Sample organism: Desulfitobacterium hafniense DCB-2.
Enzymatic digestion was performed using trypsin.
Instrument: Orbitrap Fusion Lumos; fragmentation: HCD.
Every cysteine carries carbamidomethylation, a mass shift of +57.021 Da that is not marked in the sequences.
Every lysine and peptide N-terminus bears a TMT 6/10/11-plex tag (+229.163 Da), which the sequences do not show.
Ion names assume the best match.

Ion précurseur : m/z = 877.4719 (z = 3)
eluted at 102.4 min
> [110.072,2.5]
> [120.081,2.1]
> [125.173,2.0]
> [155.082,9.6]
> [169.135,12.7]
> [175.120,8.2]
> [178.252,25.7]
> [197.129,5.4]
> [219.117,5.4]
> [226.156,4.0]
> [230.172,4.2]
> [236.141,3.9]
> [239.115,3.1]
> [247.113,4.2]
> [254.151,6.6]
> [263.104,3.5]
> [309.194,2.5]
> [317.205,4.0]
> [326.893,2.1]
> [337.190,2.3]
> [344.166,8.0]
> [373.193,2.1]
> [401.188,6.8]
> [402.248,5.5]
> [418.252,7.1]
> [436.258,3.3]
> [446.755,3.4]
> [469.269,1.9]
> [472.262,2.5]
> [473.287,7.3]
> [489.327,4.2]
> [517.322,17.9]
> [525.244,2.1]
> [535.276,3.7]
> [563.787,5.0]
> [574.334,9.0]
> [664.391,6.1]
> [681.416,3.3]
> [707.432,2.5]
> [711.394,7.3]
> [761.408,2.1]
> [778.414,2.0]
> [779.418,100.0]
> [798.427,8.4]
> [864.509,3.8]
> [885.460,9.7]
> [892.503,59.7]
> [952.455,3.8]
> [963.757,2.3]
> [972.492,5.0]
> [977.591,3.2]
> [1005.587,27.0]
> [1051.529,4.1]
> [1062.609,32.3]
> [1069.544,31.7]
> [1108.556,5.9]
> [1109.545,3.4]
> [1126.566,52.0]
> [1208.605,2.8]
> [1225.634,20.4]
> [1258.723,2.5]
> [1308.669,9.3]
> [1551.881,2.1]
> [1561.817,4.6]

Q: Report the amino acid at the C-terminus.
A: Arginine (R)

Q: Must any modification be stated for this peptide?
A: Affirmative: oxidation on M11.

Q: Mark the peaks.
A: 175.120 is y1 +R, 402.248 is y4 +GAV, 473.287 is y5 +A, 574.334 is y6 +T, 711.394 is y7 +H, 798.427 is y8 +S, 885.460 is y9 +S, 972.492 is y10 +S, 1069.544 is y11 +P, 535.276 is y11²⁺, 1126.566 is y12 +G, 563.787 is y12²⁺, 1225.634 is y13 +V, 317.205 is b1 +S, 418.252 is b2 +T, 517.322 is b3 +V, 664.391 is b4 +F, 779.418 is b5 +D, 892.503 is b6 +L, 1005.587 is b7 +I, 1062.609 is b8 +G, 1258.723 is b10 +PV, 1051.529 is y11-H2O, 1108.556 is y12-H2O, 1109.545 is y12-NH3, 1208.605 is y13-NH3, 1308.669 is y14-CH4SO, 1561.817 is y17-CH4SO, 761.408 is b5-H2O, 489.327 is a3, 864.509 is a6, 977.591 is a7, 155.082 is internal GP, 169.135 is internal PV-CO, 197.129 is internal PV, 219.117 is internal VM[Oxidation]-CO, 239.115 is internal HT, 247.113 is internal VM[Oxidation], 254.151 is internal GPV, 263.104 is internal FD, 344.166 is internal PVM[Oxidation], 401.188 is internal GPVM[Oxidation], 110.072 is Imm-H, 120.081 is Imm-F, 230.172 is intact tag

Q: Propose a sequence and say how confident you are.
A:
1) STVFDLIGPVM[Oxidation]VGPSSSHTAGAVR (confidence 0.99)

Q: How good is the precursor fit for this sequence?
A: The error is +7.7 ppm, given a calculated m/z of 877.4652.

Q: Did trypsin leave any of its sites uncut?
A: Zero missed sites.

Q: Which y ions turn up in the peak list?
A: y1, y4, y5, y6, y7, y8, y9, y10, y11, y12 and y13.